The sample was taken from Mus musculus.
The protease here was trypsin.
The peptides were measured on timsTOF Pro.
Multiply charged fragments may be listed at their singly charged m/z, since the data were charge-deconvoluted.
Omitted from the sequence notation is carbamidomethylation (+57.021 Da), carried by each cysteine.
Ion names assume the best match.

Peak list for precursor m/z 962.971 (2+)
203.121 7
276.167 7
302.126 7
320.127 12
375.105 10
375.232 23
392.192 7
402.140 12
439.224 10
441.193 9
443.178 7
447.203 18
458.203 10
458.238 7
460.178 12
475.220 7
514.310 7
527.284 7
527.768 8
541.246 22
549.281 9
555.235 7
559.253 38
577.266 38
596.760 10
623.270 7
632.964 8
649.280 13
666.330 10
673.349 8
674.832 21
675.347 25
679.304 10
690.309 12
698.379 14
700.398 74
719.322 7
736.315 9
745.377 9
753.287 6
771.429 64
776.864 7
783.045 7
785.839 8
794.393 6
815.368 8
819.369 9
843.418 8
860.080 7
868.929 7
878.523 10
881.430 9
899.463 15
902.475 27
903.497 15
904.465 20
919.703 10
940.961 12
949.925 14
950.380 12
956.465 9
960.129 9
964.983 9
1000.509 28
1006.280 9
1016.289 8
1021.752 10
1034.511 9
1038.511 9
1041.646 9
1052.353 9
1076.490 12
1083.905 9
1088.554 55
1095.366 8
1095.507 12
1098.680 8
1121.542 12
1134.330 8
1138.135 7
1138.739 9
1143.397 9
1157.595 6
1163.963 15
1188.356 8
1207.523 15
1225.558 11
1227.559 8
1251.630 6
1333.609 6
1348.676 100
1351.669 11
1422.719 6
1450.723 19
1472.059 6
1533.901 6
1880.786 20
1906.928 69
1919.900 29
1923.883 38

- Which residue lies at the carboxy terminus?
  Arginine (R).

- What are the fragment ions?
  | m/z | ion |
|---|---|
| 276.167 | y2 |
| 375.232 | y3 |
| 700.398 | y6 |
| 771.429 | y7 |
| 902.475 | y8 |
| 1088.554 | y9 |
| 1251.630 | y10 |
| 1348.676 | y11 |
| 674.832 | y11^2 |
| 868.929 | y15^2 |
| 320.127 | b3 |
| 577.266 | b6 |
| 666.330 | y11-NH3^2 |
| 794.393 | y14-H2O^2 |
| 458.203 | b5-H2O |
| 559.253 | b6-H2O |
| 819.369 | b8-H2O |
| 1207.523 | b11-H2O |
| 447.203 | int(PYW) |
| 649.280 | int(PYWMA) |

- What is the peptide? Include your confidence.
  1. STMVGTPYWMAPEVVTR [very high, 99%]